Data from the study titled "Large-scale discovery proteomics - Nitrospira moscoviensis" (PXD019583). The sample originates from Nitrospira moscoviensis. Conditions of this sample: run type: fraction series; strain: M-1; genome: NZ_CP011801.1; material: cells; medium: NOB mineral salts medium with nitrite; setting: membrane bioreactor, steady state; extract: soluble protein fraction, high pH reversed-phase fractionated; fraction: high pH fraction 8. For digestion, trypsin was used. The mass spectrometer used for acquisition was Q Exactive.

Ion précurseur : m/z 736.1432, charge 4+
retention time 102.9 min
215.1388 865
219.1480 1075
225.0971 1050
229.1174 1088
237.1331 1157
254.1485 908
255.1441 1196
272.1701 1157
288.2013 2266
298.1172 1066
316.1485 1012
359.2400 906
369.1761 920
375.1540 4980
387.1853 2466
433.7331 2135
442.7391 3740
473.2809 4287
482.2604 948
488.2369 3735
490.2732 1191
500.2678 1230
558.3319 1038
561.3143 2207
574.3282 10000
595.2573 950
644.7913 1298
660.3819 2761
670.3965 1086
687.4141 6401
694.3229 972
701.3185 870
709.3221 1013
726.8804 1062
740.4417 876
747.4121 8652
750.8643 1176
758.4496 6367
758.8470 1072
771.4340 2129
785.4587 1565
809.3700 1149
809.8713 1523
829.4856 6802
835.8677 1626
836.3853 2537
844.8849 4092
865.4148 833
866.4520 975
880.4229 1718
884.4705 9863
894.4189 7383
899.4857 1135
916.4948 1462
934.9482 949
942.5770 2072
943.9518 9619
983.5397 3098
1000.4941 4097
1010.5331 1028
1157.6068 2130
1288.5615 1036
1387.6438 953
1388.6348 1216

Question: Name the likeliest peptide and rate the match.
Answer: ASLDLPVMHDDQHGTAVVILAALTNALR, 0.99

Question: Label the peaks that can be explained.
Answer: 215.14 [internal LT] | 229.12 [internal LD] | 254.15 [b3-H2O+] | 288.20 [y2+] | 316.15 [internal SLD] | 359.24 [y3+] | 369.18 [b4-H2O+] | 387.19 [b4+] | 473.28 [y4+] | 482.26 [b5-H2O+] | 500.27 [b5+] | 574.33 [y5+] | 687.41 [y6+] | 740.44 [y7-H2O+] | 758.45 [y7+] | 758.85 [b14++] | 809.37 [b15++] | 809.87 [b15++ isotope] | 829.49 [y8+] | 844.88 [b16++] | 894.42 [b17++] | 934.95 [b18-H2O++] | 942.58 [y9+] | 943.95 [b18++] | 1000.49 [b19++]

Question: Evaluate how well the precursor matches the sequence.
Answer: Error in ppm: -1.8 (calculated m/z 736.1446).

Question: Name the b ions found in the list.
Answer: b4, b5, b14, b15, b16, b17, b18 and b19.

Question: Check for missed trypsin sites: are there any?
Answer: Zero.

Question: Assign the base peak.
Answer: m/z 574.3282: y5+, the last 5 residues (TNALR), charge 1+.